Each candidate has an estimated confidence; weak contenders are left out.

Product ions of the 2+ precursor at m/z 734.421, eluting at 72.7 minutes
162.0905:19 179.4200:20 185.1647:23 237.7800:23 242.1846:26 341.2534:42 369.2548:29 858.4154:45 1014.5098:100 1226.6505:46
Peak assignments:
mz,ion
242.1846,b2
341.2534,b3
858.4154,y10
1014.5098,y12
1226.6505,y14
Potential peptides: {"IKVIGVGGGGGNAVNR": "90%"}
Formula: C62H110N22O19
Calculated monoisotopic mass: 1466.8318 Da
Intensity explained: 69%
Bonds covered: 4 of 15
Order not fixed by the main ion series: I1-K2, G5-V6, G7-R16

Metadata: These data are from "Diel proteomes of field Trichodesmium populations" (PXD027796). Experimental condition: organism: Trichodesmium; material: colonies of mixed morphology; setting: open ocean surface, subtropical Atlantic; extract: SDS protein extract, tryptic digest. Digest: trypsin. Which instrument? Q Exactive HF.